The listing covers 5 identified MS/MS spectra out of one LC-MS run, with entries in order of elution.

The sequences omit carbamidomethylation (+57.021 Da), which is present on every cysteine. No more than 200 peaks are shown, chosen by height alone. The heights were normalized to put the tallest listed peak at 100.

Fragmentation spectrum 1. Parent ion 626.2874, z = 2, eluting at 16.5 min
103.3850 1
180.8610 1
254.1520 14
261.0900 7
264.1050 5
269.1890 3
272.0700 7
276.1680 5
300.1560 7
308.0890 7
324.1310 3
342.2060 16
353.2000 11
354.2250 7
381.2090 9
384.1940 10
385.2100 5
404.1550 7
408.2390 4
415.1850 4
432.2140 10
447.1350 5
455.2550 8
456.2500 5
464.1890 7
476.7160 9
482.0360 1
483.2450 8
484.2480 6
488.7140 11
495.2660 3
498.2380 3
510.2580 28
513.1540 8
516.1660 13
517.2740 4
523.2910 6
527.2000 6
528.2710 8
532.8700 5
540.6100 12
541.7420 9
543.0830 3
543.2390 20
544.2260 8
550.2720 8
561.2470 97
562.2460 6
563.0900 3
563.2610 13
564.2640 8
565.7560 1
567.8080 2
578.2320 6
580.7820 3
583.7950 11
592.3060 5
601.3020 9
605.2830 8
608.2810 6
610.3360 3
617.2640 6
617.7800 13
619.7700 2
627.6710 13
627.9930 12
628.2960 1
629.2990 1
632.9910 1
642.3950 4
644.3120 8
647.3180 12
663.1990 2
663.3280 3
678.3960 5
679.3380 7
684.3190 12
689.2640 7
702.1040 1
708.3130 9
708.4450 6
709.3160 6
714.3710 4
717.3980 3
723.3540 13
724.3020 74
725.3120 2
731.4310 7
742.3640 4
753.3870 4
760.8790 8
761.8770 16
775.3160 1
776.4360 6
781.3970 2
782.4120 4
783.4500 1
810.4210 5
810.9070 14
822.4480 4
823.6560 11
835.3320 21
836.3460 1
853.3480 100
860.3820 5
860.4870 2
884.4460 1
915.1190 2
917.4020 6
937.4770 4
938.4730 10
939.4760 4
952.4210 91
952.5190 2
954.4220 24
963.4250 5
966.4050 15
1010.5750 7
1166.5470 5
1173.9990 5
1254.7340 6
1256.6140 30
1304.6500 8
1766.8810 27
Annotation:
  308.0890 y(2) +CE
  464.1890 y(3) +R
  561.2470 y(4) +P
  724.3020 y(5) +Y
  853.3480 y(6) +E
  952.4210 y(7) +V
  476.7160 y(7)++
  300.1560 b(3) +EGI
  528.2710 b(5) +VE
  543.2390 y(4)-H2O
  544.2260 y(4)-NH3
  835.3320 y(6)-H2O
  381.2090 b(4)-H2O
  510.2580 b(5)-H2O
  617.7800 parent-NH3++
  342.2060 int(IVE)
  562.2460 y(4) M+1
  725.3120 y(5) M+1
Putative peptide: EGIVEYPRCE
How sure: 99%
Error: +0.1 ppm
Intensity explained: 43%
Cleavages seen: 6 of 9
Order not shown by the fragments: E1-I3, C9-E10

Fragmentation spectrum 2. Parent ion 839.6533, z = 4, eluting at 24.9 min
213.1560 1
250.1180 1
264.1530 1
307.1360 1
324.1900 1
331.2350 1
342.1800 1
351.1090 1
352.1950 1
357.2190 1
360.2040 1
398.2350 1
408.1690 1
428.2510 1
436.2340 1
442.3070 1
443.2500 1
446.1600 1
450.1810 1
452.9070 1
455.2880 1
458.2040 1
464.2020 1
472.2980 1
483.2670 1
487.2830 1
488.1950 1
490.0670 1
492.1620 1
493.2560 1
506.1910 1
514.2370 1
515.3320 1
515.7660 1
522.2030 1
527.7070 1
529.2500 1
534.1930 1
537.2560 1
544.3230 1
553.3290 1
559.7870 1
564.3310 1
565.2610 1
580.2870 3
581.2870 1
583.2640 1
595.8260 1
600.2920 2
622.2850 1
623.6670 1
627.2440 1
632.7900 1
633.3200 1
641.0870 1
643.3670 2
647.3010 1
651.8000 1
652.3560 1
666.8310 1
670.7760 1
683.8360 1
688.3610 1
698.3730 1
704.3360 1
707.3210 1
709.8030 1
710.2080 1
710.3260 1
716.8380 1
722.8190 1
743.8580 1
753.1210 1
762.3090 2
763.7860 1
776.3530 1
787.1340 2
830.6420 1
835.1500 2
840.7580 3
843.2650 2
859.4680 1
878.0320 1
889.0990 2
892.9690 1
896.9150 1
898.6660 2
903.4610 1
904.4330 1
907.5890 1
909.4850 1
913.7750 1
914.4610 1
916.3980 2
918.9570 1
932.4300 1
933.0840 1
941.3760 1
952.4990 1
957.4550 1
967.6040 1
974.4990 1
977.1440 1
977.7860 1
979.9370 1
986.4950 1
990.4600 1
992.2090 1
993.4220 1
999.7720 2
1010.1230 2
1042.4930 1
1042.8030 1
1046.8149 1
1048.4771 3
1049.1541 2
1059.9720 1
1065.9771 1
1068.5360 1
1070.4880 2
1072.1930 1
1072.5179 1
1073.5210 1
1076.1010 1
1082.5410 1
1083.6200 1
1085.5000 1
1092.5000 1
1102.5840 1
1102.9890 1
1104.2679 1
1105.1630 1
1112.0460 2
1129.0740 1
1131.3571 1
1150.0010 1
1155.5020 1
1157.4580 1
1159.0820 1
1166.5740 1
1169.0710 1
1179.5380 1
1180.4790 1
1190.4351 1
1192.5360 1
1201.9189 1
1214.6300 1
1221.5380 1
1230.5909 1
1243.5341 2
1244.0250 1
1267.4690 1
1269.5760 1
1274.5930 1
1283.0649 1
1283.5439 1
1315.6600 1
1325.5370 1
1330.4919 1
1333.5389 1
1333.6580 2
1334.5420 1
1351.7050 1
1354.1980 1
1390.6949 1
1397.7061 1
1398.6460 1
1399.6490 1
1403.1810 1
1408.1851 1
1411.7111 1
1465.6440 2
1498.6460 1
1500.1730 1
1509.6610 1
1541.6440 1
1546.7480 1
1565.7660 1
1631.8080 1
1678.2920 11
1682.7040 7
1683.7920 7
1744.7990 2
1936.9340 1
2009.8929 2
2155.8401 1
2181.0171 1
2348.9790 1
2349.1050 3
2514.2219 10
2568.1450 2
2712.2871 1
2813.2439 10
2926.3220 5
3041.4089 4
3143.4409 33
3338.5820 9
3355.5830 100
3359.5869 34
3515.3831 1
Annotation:
  331.2350 y(3) +LAK
  903.4610 y(8)
  974.4990 y(9) +A
  600.2920 y(16)+++
  979.9370 y(17)++ +C
  1059.9720 y(18)++ +C
  2348.9790 y(20) +TE
  1243.5341 y(21)++ +H
  3143.4409 y(27)
  1048.4771 y(27)+++
  213.1560 b(2) +LV
  643.3670 b(6)
  1397.7061 b(12)
  990.4600 b(17)++
  2568.1450 b(22)
  1046.8149 b(27)+++
  1070.4880 b(28)+++ +A
  428.2510 y(4)-H2O
  957.4550 y(9)-NH3
  1398.6460 y(24)-H2O++
  835.1500 parent-H2O++++
  1678.2920 parent++
  3355.5830 parent
  1244.0250 y(21)++ M+1
Putative peptide: LVTDLTKVHTECCHGDLLECADDRADLAK
How sure: 90%
Error: +5.9 ppm
Intensity explained: 42%
Cleavages seen: 14 of 28
Source protein: Albumin (ALB, P02768)
Protein positions: 258-286
Taxon: Homo sapiens
Order not shown by the fragments: L1-V2, T3-T6, K7-V8, T10-E11, H14-L17, L18-C20, D23-D26

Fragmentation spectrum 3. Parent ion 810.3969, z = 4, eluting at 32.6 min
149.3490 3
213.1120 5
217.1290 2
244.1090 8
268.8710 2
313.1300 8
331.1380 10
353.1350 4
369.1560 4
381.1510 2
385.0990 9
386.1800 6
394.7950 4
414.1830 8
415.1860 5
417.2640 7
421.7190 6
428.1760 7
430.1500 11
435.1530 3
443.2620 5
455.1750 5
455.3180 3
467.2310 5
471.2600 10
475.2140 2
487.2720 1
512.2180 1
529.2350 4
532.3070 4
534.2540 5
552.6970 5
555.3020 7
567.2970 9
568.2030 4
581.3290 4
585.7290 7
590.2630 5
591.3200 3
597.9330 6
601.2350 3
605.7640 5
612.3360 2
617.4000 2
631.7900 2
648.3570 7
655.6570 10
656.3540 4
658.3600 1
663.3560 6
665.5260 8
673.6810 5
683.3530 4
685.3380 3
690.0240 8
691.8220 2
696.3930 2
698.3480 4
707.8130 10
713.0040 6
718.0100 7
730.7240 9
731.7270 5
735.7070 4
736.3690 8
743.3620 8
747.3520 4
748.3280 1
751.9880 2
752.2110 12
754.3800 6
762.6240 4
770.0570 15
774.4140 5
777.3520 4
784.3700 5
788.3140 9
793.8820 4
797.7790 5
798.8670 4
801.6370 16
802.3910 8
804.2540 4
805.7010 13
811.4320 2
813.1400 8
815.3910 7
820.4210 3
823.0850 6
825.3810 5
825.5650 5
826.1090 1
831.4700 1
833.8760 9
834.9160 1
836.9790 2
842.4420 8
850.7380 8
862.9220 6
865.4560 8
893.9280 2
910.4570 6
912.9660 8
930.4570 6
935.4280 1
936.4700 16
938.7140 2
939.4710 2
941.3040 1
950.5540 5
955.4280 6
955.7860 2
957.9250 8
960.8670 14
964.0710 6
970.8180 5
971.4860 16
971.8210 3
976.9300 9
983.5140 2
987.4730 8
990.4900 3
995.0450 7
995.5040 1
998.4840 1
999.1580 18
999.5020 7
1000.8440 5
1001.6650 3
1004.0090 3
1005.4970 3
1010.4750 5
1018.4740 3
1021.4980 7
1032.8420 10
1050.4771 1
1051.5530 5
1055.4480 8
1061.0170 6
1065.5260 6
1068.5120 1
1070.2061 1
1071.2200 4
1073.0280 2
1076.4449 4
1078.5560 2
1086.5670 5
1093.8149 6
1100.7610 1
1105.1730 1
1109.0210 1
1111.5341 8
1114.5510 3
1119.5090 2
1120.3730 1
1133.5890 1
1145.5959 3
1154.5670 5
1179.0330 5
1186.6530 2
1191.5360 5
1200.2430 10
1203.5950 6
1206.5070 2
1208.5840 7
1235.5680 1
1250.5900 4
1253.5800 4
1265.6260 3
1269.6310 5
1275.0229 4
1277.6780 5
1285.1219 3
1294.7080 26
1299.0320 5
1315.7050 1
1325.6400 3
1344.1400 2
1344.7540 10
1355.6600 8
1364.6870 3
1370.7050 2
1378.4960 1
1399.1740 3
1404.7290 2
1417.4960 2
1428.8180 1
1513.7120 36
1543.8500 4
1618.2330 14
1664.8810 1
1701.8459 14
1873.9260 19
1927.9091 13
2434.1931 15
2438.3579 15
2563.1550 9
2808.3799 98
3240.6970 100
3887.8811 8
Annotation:
  443.2620 y(4)
  842.4420 y(8)
  421.7190 y(8)++
  971.4860 y(9) +E
  1294.7080 y(12) +PIL
  910.4570 y(16)++
  1250.5900 y(22)++
  1355.6600 y(24)++ +PI
  936.4700 y(25)+++ +P
  244.1090 b(2) +GW
  331.1380 b(3) +S
  529.2350 b(5) +TP
  999.1580 b(27)+++
  754.3800 y(7)-NH3
  1277.6780 y(12)-NH3
  930.4570 y(17)-NH3++
  313.1300 b(3)-H2O
  414.1830 b(4)-H2O
Putative peptide: GWSTPPICSFTKGECHVPILEANVDAQPK
How sure: 90%
Error: -0.1 ppm
Intensity explained: 13%
Cleavages seen: 11 of 28
Source protein: Complement factor H-related protein 5 (CFHR5, Q9BXR6)
Protein positions: 133-161
Taxon: Homo sapiens
Order not shown by the fragments: G1-W2, P6-I7, C8-G13, E14-V17, P18-L20, A22-D25, A26-Q27, P28-K29

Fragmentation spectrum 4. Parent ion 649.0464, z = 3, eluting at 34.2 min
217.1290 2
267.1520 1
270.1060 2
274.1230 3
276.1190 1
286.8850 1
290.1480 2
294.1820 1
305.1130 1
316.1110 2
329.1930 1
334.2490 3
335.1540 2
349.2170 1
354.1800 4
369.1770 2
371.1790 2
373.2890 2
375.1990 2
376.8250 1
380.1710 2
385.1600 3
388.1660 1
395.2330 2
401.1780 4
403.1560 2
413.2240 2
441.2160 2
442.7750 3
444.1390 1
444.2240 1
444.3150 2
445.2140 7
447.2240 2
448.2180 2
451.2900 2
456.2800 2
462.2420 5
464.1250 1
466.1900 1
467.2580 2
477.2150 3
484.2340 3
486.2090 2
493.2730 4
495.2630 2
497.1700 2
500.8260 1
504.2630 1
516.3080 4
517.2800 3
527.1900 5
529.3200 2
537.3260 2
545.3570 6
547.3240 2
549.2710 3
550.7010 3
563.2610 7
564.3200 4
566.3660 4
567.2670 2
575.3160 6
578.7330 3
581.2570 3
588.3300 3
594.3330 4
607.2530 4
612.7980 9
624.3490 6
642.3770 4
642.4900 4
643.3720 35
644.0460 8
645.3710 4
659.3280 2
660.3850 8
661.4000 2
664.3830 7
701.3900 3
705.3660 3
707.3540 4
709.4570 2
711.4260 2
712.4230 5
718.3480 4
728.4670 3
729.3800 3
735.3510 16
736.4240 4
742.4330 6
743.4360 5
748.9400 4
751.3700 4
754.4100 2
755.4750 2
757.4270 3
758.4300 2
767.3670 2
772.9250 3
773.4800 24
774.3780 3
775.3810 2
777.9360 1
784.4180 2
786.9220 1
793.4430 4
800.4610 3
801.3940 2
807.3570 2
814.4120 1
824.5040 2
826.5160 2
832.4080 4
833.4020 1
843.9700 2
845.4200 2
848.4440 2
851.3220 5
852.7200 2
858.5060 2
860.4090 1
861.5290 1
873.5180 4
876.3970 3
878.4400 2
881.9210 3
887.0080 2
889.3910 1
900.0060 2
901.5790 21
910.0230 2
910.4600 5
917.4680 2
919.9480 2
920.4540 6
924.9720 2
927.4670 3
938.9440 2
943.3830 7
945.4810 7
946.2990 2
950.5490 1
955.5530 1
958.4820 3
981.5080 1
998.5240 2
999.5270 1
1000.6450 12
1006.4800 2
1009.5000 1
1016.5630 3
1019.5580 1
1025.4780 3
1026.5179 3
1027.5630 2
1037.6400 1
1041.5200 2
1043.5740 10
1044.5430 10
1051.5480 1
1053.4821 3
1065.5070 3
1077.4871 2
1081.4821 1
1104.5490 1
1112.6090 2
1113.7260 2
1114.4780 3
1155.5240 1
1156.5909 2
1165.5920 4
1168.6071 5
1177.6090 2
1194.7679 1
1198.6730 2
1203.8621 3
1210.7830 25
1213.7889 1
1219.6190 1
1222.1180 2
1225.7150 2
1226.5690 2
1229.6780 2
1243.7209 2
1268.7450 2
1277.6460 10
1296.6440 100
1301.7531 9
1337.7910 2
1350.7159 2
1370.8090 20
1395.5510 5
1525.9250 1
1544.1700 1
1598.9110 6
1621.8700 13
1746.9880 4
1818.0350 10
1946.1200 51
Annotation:
  373.2890 y(3) +LIK
  444.3150 y(4) +A
  545.3570 y(5) +T
  660.3850 y(6) +D
  773.4800 y(7) +I
  901.5790 y(8) +K
  451.2900 y(8)++
  1000.6450 y(9) +V
  500.8260 y(9)++
  1113.7260 y(10) +L
  1210.7830 y(11) +P
  1370.8090 y(12) +C
  1598.9110 y(14) +DI
  462.2420 b(4)
  575.3160 b(5) +I
  735.3510 b(6) +C
  832.4080 b(7) +P
  945.4810 b(8) +L
  1044.5430 b(9) +V
  643.3720 b(11)++ +KI
  786.9220 b(14)++ +DTA
  900.0060 b(16)++ +LI
  642.3770 y(6)-H2O
  755.4750 y(7)-H2O
  442.7750 y(8)-NH3++
  329.1930 b(3)-H2O
  444.2240 b(4)-H2O
  445.2140 b(4)-NH3
  927.4670 b(8)-H2O
  777.9360 b(14)-H2O++
  547.3240 a(5)
  707.3540 a(6)
  1016.5630 a(9)
  447.2240 int(AFDI)
  456.2800 int(VKID)
Putative peptide: KAFDICPLVKIDTALIK
How sure: 99%
Error: +2.9 ppm
Intensity explained: 29%
Cleavages seen: 13 of 16
Source protein: Complement C5 (C5, P01031)
Protein positions: 1154-1170
Taxon: Homo sapiens
Order not shown by the fragments: K1-F3

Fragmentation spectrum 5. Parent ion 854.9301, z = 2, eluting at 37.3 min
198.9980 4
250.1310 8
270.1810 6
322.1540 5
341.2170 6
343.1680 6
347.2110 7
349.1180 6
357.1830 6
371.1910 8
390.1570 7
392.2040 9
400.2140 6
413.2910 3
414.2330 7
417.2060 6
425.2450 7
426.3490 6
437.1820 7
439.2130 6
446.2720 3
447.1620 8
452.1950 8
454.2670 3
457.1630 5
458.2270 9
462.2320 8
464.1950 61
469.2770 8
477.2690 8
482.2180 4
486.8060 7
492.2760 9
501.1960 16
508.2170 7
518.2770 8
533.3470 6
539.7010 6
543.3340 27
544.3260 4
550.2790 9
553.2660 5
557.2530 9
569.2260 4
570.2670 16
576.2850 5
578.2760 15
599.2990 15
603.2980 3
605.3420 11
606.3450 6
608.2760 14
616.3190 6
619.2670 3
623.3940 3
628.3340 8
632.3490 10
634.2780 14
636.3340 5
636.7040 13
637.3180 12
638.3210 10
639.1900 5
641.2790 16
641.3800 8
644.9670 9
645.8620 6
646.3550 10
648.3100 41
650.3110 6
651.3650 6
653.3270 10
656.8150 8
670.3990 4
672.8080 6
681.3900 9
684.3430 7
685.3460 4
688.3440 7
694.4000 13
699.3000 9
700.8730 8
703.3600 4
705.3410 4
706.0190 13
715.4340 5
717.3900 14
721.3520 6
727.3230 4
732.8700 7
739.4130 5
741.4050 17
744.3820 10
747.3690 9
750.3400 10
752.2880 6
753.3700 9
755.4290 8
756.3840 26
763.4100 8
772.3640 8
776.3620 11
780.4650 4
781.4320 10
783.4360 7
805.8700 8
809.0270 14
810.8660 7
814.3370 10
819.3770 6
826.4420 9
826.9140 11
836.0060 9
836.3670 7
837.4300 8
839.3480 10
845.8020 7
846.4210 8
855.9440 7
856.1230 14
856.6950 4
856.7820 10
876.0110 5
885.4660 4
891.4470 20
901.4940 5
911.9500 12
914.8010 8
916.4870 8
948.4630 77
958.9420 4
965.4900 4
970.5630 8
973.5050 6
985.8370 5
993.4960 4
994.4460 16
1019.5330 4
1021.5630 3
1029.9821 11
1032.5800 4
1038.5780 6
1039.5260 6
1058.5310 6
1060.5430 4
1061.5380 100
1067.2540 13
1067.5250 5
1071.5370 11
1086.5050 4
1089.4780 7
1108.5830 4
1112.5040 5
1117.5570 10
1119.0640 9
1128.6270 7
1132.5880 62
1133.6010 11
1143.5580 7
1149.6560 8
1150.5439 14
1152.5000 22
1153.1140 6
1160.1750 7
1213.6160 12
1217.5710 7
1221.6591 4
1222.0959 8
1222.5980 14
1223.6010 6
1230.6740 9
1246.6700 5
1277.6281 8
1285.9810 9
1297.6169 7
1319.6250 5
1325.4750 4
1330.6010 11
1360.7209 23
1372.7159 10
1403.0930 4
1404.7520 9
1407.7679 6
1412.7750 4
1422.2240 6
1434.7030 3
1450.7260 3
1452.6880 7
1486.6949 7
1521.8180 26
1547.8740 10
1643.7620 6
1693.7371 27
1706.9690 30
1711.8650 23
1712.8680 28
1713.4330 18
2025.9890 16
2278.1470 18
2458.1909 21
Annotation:
  446.2720 y(3) +WLK
  543.3340 y(4) +P
  703.3600 y(5) +C
  891.4470 y(7) +ST
  948.4630 y(8) +G
  1061.5380 y(9) +I
  1132.5880 y(10) +A
  464.1950 b(3) +WYN
  648.3100 b(5) +LA
  753.3700 y(13)-NH3++
  447.1620 b(3)-NH3
  744.3820 b(6)-NH3
  322.1540 a(2)
  846.4210 parent-NH3++
  349.1180 int(STC)
  557.2530 int(CPWL)
  1133.6010 y(10) M+1
Putative peptide: WYNLAIGSTCPWLK
How sure: 90%
Error: +0.8 ppm
Intensity explained: 23%
Cleavages seen: 8 of 13
Source protein: Protein AMBP (AMBP, P02760)
Protein positions: 44-57
Taxon: Homo sapiens
Order not shown by the fragments: W1-N3, S8-T9, W12-K14

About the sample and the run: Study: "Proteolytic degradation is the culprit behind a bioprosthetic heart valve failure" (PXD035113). Sample source (organism): Homo sapiens. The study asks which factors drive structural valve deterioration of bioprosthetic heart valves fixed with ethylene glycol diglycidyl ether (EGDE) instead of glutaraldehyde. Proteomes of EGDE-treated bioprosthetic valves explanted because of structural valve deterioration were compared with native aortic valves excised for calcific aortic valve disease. Proteins were proteolysed with trypsin. Tandem mass spectra were obtained on maXis.